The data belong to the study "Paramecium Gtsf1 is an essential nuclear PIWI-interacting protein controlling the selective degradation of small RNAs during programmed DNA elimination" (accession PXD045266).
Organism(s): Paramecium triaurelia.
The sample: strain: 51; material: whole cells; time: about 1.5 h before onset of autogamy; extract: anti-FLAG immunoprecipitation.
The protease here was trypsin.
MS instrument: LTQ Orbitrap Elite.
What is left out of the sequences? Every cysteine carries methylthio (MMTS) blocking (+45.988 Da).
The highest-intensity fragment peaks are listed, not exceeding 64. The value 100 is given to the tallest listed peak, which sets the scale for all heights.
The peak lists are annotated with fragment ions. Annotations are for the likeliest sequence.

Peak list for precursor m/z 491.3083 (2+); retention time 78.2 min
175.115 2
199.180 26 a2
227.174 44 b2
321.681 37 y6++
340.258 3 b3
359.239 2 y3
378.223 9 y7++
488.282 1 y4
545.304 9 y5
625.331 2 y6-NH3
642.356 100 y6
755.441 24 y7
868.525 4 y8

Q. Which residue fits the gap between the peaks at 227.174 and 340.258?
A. That is a gap of 113.084, so it matches leucine or isoleucine (L/I) (residue mass 113.084).

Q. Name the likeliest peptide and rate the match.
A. LLLPGELAR
Estimated confidence: 0.99